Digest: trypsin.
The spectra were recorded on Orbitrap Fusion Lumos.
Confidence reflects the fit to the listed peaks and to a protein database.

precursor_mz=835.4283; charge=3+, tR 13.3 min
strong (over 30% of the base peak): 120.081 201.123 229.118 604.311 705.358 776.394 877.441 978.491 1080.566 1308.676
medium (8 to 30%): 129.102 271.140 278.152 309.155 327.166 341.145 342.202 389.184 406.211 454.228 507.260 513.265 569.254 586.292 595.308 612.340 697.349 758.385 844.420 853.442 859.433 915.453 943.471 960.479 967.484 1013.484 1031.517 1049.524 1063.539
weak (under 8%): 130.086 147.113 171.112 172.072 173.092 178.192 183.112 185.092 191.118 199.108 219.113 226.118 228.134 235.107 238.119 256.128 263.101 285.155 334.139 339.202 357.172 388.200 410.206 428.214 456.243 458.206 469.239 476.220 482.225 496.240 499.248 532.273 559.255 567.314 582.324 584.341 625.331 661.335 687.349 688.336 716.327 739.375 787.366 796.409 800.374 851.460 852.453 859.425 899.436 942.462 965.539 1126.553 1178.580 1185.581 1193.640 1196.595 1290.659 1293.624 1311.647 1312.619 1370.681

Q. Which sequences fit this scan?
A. DLLNGVKPQDIDFATTATPTQMK
P(correct): 0.99

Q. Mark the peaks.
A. 120.081 imm. F, 129.102 y(1)-H2O, 130.086 y(1)-NH3, 147.113 y(1), 171.112 int TP-CO, 172.072 int NG, 173.092 int AT, 191.118 int FA-CO, 199.108 int TP, 201.123 a(2), 219.113 int FA, 226.118 int PQ, 228.134 int LN, 229.118 b(2), 235.107 int DF-CO, 263.101 int DF, 271.140 int NGV, 278.152 y(2), 285.155 int LNG, 309.155 int PTQ-H2O, 327.166 int PTQ, 334.139 int DFA, 341.145 int PQD, 342.202 b(3), 388.200 y(3)-H2O, 389.184 y(3)-NH3, 406.211 y(3), 428.214 int TPTQ, 454.228 int PQDI, 456.243 b(4), 458.206 int PTQM, 469.239 int KPQD, 496.240 b(5)-NH3, 507.260 y(4), 513.265 b(5), 532.273 b(10)-NH3++, 569.254 int PQDID, 595.308 b(6)-NH3, 604.311 y(5), 687.349 y(6)-H2O, 688.336 y(6)-NH3, 705.358 y(6), 716.327 int PQDIDF, 758.385 y(7)-H2O, 776.394 y(7), 859.433 y(8)-H2O, 877.441 y(8), 942.462 b(18)-NH3++, 960.479 y(9)-H2O, 965.539 b(9), 978.491 y(9), 1031.517 y(10)-H2O, 1049.524 y(10), 1063.539 b(10)-NH3, 1080.566 b(10), 1178.580 y(11)-H2O, 1193.640 b(11), 1196.595 y(11), 1290.659 b(12)-H2O, 1308.676 b(12)